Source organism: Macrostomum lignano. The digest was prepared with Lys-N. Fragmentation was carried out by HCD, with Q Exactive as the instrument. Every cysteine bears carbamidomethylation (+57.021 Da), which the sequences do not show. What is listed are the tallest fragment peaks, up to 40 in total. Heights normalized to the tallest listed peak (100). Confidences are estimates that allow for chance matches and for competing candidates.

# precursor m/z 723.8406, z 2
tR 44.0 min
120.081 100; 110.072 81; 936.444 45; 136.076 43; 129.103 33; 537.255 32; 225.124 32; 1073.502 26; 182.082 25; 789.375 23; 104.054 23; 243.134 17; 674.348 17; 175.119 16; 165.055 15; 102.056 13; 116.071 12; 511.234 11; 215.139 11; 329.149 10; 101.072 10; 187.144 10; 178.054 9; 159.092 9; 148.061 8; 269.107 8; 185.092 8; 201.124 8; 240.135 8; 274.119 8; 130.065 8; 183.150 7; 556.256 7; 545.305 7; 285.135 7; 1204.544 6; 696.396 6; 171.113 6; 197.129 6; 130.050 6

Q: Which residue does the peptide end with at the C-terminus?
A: The residue is arginine (R).

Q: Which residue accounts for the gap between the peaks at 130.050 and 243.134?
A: The residue matching the gap of 113.084 is leucine or isoleucine (L/I), residue mass 113.084.

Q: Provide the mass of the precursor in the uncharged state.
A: From (m/z − 1.00728) × 2 we get 1445.667 Da.

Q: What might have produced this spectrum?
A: [Acetyl]-SLMHFDEEQIR
ID confidence: near certain

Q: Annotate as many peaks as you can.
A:
y1 +R 175.12
y4 +EQI 545.31
y5 +E 674.35
y6 +D 789.38
y7 +F 936.44
y8 +H 1073.50
y8^2+ 537.26
y9 +M 1204.54
b1 +[Acetyl]-S 130.05
b2 +L 243.13
b4 +MH 511.23
b2-H2O 225.12
a1 102.06
a2 215.14
int. MH 269.11
int. HF 285.14
Q immonium 101.07
M immonium 104.05
H immonium 110.07
F immonium 120.08